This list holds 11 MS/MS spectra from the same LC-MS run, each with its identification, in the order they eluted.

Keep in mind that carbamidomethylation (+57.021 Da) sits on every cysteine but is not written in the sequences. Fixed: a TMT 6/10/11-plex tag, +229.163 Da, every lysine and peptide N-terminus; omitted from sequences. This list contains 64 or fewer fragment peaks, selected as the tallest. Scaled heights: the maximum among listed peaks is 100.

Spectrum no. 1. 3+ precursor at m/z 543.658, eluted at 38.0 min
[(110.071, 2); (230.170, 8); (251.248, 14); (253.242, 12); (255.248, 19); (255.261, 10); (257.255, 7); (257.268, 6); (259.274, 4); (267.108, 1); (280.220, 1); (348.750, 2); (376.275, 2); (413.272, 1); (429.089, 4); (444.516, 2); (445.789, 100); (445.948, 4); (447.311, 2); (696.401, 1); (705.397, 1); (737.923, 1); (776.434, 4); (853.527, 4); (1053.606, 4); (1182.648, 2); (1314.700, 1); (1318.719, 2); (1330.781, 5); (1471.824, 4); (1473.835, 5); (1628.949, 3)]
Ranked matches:
  KHEAEEAK (90%)
Calculated monoisotopic mass: 1627.9502 Da | Bond coverage: 5 of 7
Ion assignments: y1 = 376.275 | y2 = 447.311 | y4 = 705.397 | y5 = 776.434 | b3 = 853.527 | b5 = 1053.606 | b6 = 1182.648 | prec = 1628.949 | imm. H = 110.071 | cleaved tag = 230.170

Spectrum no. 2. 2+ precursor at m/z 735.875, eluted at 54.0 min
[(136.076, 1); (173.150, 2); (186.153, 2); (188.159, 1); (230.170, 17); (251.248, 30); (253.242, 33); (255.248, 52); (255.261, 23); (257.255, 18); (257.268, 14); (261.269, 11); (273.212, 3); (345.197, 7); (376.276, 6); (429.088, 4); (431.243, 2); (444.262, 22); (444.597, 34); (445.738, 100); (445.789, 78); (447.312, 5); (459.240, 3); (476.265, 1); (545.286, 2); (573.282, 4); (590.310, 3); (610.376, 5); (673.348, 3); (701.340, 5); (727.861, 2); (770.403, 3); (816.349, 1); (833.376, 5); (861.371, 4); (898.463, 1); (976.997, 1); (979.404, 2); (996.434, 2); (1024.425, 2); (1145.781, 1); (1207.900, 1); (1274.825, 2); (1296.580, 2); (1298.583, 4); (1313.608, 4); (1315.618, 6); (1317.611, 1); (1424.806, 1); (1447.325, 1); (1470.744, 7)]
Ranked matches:
  DNNQCYAK (90%)
Calculated monoisotopic mass: 1469.7339 Da | Bond coverage: 7 of 7
Ion assignments: y1 = 376.276 | y2 = 447.312 | y3 = 610.376 | y4 = 770.403 | y5 = 898.463 | b1 = 345.197 | b2 = 459.240 | b3 = 573.282 | b4 = 701.340 | b5 = 861.371 | b6 = 1024.425 | a2 = 431.243 | a3 = 545.286 | a4 = 673.348 | a5 = 833.376 | a6 = 996.434 | prec = 1470.744 | imm. Y = 136.076 | cleaved tag = 230.170

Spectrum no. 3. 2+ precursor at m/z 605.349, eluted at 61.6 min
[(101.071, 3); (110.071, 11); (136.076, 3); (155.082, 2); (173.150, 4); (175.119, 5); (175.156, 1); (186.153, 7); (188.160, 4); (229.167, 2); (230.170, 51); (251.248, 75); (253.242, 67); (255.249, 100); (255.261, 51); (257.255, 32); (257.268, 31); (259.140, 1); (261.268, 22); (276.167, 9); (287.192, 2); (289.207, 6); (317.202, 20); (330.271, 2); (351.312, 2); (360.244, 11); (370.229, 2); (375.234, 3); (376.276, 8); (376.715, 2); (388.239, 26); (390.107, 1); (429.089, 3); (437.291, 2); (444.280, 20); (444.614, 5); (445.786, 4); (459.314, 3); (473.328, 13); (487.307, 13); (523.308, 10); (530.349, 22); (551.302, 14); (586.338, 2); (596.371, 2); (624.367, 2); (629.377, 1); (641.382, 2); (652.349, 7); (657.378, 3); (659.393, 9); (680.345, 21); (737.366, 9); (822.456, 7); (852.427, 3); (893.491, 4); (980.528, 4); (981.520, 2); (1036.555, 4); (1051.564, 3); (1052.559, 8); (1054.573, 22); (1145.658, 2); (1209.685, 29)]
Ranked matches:
  SAYEGPK (99%)
Calculated monoisotopic mass: 1208.6807 Da | Bond coverage: 6 of 6
Ion assignments: y1 = 376.276 | y2 = 473.328 | y3 = 530.349 | y4 = 659.393 | y5 = 822.456 | y6 = 893.491 | b1 = 317.202 | b2 = 388.239 | b3 = 551.302 | b4 = 680.345 | b5 = 737.366 | y4-H2O = 641.382 | b2-H2O = 370.229 | a1 = 289.207 | a2 = 360.244 | a3 = 523.308 | a4 = 652.349 | prec = 1209.685 | imm. Y = 136.076 | cleaved tag = 230.170

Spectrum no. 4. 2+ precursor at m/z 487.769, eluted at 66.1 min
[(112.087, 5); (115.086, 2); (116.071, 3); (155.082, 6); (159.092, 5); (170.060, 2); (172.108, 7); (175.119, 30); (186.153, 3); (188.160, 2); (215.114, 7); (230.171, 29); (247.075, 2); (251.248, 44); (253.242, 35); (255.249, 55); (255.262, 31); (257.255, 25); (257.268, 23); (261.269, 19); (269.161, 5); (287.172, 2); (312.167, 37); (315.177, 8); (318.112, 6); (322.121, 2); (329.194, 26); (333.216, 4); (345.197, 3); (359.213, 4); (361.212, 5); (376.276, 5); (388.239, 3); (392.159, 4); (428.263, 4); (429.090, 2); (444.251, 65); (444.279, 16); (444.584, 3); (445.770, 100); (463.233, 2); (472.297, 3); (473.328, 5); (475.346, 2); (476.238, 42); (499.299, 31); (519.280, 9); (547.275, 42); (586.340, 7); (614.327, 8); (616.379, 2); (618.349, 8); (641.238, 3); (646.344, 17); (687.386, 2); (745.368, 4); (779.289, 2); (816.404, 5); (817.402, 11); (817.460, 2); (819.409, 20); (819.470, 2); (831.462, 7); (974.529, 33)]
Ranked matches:
  MDAVPGR (98%)
Calculated monoisotopic mass: 973.5218 Da | Bond coverage: 5 of 6
Ion assignments: y1 = 175.119 | y3 = 329.194 | y4 = 428.263 | y5 = 499.299 | y6 = 614.327 | b1 = 361.212 | b2 = 476.238 | b3 = 547.275 | b4 = 646.344 | y2-NH3 = 215.114 | y3-NH3 = 312.167 | a1 = 333.216 | a3 = 519.280 | a4 = 618.349 | prec = 974.529 | imm. R-NH3 = 112.087 | cleaved tag = 230.171

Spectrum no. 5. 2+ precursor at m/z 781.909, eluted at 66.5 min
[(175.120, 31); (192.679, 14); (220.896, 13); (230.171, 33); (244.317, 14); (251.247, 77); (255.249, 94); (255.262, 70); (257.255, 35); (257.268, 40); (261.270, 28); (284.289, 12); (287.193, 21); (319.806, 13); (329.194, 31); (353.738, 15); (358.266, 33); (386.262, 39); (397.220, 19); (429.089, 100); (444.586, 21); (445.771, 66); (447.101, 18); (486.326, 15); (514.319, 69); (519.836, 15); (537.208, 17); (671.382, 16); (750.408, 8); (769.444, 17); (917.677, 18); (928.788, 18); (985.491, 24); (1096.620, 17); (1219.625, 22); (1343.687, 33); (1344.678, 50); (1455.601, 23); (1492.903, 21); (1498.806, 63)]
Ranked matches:
  GVQPTGEEM(+15.99)TLR (90%)
Calculated monoisotopic mass: 1561.7973 Da | Bond coverage: 5 of 11
Ion assignments: y1 = 175.120 | b1 = 287.193 | b2 = 386.262 | b3 = 514.319 | b6 = 769.444 | a2 = 358.266 | a3 = 486.326 | cleaved tag = 230.171

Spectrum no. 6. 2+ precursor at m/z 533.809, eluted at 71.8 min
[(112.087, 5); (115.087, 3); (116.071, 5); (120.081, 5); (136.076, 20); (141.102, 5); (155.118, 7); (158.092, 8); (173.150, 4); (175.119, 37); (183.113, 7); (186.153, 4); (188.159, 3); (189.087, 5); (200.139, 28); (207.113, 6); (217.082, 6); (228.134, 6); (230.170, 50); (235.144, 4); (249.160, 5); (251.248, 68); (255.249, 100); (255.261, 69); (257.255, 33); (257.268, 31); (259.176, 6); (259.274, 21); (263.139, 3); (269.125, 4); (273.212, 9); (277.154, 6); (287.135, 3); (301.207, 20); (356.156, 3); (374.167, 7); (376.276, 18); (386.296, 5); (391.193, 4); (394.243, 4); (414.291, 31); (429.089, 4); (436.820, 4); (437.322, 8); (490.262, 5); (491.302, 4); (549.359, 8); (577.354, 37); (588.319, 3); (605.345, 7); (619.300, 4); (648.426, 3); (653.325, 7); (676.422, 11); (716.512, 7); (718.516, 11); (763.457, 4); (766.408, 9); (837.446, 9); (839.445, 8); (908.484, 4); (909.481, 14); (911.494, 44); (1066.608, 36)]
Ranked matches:
  ALYVSER (99%)
Calculated monoisotopic mass: 1065.6021 Da | Bond coverage: 6 of 6
Ion assignments: y1 = 175.119 | y3 = 391.193 | y4 = 490.262 | y5 = 653.325 | y6 = 766.408 | b1 = 301.207 | b2 = 414.291 | b3 = 577.354 | b4 = 676.422 | b5 = 763.457 | y1-NH3 = 158.092 | y2-NH3 = 287.135 | y3-NH3 = 374.167 | a1 = 273.212 | a2 = 386.296 | a3 = 549.359 | a4 = 648.426 | prec = 1066.608 | imm. R-NH3 = 112.087 | imm. Y = 136.076 | cleaved tag = 230.170

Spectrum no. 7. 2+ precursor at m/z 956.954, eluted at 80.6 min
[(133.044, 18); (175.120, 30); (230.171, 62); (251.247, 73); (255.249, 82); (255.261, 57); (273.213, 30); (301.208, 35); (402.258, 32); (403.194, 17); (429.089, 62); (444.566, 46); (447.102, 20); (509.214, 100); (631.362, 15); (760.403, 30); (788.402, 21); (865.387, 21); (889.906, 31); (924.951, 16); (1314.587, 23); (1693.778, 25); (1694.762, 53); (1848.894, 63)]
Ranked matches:
  ATQEEM(+15.99)LAAVDSCSR (90%)
Calculated monoisotopic mass: 1911.8869 Da | Bond coverage: 6 of 14
Ion assignments: y1 = 175.120 | y4 = 509.214 | y8 = 865.387 | b1 = 301.208 | b2 = 402.258 | b5 = 788.402 | a1 = 273.213 | a5 = 760.403 | prec-CH4SO^2+ = 924.951 | imm. C(cam) = 133.044 | cleaved tag = 230.171

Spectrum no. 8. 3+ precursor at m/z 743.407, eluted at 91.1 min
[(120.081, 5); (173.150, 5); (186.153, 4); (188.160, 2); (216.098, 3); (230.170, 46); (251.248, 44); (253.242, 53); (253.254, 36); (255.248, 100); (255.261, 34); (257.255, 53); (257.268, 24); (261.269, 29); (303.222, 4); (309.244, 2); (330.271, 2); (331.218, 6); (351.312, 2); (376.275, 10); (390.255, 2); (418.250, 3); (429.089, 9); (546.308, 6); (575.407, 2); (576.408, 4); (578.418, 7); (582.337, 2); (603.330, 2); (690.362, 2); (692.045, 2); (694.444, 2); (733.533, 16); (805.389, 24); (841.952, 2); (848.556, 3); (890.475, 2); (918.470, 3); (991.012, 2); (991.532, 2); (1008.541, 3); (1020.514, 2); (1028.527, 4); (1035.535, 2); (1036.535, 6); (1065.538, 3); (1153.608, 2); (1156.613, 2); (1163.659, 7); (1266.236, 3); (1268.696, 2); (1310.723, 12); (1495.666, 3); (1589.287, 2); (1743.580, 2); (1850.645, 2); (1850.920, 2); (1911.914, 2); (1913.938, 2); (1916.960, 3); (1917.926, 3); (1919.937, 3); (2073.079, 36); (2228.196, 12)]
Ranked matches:
  TSQGSDLFGEEDKK (99%)
Calculated monoisotopic mass: 2227.1941 Da | Bond coverage: 11 of 13
Ion assignments: y1 = 376.275 | y2 = 733.533 | y3 = 848.556 | y6 = 1163.659 | y6^2+ = 582.337 | y7 = 1310.723 | y11^2+ = 841.952 | b1 = 331.218 | b2 = 418.250 | b3 = 546.308 | b4 = 603.330 | b5 = 690.362 | b6 = 805.389 | b7 = 918.470 | b8 = 1065.538 | b12 = 1495.666 | a1 = 303.222 | a2 = 390.255 | a7 = 890.475 | prec = 2228.196 | imm. F = 120.081 | cleaved tag = 230.170

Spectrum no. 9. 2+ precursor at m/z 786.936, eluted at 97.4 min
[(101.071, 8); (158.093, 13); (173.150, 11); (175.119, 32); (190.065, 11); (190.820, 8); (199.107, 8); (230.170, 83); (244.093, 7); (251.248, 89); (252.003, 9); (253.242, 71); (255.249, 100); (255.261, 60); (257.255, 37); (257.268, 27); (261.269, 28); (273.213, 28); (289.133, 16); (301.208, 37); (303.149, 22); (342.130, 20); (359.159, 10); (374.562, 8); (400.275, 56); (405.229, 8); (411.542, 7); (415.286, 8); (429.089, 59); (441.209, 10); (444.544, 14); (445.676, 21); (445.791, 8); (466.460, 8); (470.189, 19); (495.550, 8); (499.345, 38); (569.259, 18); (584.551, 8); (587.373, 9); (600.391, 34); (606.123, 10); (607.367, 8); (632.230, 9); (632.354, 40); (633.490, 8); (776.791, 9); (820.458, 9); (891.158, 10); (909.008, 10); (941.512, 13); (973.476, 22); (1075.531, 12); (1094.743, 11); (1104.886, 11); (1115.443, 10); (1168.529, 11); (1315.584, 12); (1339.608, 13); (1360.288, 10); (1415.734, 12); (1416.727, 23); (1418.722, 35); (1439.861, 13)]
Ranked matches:
  AVVTPEDQVVMR (99%)
Calculated monoisotopic mass: 1571.8544 Da | Bond coverage: 7 of 11
Ion assignments: y1 = 175.119 | y3 = 405.229 | y5 = 632.354 | y8 = 973.476 | b1 = 301.208 | b2 = 400.275 | b3 = 499.345 | b4 = 600.391 | b7 = 941.512 | y1-NH3 = 158.093 | y2-NH3 = 289.133 | a1 = 273.213 | internal PED = 342.130 | internal PEDQ = 470.189 | internal PEDQV = 569.259 | imm. Q = 101.071 | cleaved tag = 230.170

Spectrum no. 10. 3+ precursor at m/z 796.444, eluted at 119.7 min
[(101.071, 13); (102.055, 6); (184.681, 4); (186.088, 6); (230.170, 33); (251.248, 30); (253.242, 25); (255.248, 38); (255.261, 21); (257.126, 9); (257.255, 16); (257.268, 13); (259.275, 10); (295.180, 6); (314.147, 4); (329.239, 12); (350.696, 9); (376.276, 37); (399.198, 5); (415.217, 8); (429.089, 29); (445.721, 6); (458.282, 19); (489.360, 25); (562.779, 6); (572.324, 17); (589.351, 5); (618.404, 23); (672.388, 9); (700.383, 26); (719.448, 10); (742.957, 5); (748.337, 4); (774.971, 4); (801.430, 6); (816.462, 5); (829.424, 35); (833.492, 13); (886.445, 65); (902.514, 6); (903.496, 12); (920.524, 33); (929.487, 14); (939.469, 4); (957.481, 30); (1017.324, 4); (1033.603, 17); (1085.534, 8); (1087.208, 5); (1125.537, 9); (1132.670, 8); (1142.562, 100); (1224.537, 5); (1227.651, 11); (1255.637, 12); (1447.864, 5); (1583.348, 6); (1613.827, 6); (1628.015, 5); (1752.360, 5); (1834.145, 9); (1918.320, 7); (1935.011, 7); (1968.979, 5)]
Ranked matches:
  VENQEGAQGLVISNTELK (99%)
Calculated monoisotopic mass: 2386.3109 Da | Bond coverage: 17 of 17
Ion assignments: y1 = 376.276 | y2 = 489.360 | y3 = 618.404 | y4 = 719.448 | y5 = 833.492 | y6 = 920.524 | y7 = 1033.603 | y8 = 1132.670 | b1 = 329.239 | b2 = 458.282 | b3 = 572.324 | b4 = 700.383 | b5 = 829.424 | b6 = 886.445 | b7 = 957.481 | b8 = 1085.534 | b9 = 1142.562 | b10 = 1255.637 | y5-NH3 = 816.462 | y6-H2O = 902.514 | y6-NH3 = 903.496 | b7-H2O = 939.469 | b9-NH3 = 1125.537 | a4 = 672.388 | a5 = 801.430 | a7 = 929.487 | a10 = 1227.651 | internal QG = 186.088 | internal GAQ = 257.126 | internal GAQG = 314.147 | imm. Q = 101.071 | imm. E = 102.055 | cleaved tag = 230.170

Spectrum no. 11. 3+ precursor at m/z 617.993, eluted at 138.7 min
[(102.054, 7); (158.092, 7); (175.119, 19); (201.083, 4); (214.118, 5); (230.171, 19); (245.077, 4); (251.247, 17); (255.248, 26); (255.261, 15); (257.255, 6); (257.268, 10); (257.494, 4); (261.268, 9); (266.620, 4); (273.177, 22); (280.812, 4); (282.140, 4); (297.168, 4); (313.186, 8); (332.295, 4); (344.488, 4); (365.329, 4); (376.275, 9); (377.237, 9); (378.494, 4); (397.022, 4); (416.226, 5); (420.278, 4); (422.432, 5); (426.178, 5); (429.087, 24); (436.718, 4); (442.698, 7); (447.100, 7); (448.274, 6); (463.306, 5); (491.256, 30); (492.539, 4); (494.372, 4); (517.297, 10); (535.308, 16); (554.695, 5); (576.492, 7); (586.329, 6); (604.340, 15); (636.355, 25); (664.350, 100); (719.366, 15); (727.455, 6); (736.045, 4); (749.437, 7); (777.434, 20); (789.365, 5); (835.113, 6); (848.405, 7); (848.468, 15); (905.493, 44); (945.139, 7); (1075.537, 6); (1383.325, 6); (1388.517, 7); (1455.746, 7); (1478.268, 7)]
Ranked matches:
  FASEIAGVEDLGTTGR (99%)
Calculated monoisotopic mass: 1850.9577 Da | Bond coverage: 12 of 15
Ion assignments: y1 = 175.119 | y5 = 491.256 | y6 = 604.340 | y7 = 719.366 | y8 = 848.405 | y11 = 1075.537 | b1 = 377.237 | b2 = 448.274 | b3 = 535.308 | b4 = 664.350 | b5 = 777.434 | b6 = 848.468 | b7 = 905.493 | y1-NH3 = 158.092 | y4-H2O = 416.226 | y6-H2O = 586.329 | b3-H2O = 517.297 | a2 = 420.278 | a4 = 636.355 | a5 = 749.437 | internal ED = 245.077 | imm. E = 102.054 | cleaved tag = 230.171

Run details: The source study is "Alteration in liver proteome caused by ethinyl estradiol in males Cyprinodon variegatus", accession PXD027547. Organism(s): Cyprinodon variegatus. Experimental condition: run type: fraction series; material: liver; sex: male; TMT mix: 5 ethinyl estradiol 100 ng/L pools and 5 solvent control (DMSO) pools; time: 7 days exposure. For digestion, trypsin was used. Source instrument: LTQ Orbitrap Elite.